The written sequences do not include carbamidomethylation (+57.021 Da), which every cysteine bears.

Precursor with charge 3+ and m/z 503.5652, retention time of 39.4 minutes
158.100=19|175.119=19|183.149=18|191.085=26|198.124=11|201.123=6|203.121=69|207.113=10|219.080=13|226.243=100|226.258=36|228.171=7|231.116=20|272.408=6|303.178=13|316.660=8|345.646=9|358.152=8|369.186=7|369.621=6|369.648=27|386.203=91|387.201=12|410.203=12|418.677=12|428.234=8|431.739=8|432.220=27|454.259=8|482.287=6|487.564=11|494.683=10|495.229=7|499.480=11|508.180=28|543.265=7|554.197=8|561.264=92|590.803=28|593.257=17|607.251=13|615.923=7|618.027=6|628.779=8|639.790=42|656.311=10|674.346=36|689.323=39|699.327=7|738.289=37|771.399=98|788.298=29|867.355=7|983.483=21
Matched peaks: {"y1": 175.119, "y2": 303.178, "y3": 432.220, "y4": 561.264, "y5": 674.346, "y6": 771.399, "y6++": 386.203, "y8": 983.483, "y10++": 639.790, "y11++": 689.323, "b2": 231.116, "b6": 738.289, "b6++": 369.648, "y10-H3PO4++": 590.803, "b4-H3PO4": 428.234, "b7-H3PO4++": 369.186, "a2": 203.121, "int VK": 228.171, "int KS(ph)PD": 508.180}
Proposed peptide: MVKS(ph)PDPLEEQR
Posterior probability: 0.99
Calculated monoisotopic mass: 1507.6742 Da | Mass error: -0.3 ppm | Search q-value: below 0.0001 | Observed mass: 1507.674 Da

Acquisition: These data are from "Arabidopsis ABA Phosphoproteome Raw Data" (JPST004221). The origin of the sample is Arabidopsis thaliana. Conditions of this sample: strain: Col-0; genotype: wild type; material: shoot; treatment: abscisic acid (ABA); dose: 50 µM; time: 90 min; extract: phosphopeptide enrichment (HAMMOC). Enzyme used for proteolysis: trypsin. Note that the data were acquired on Q Exactive with HCD fragmentation.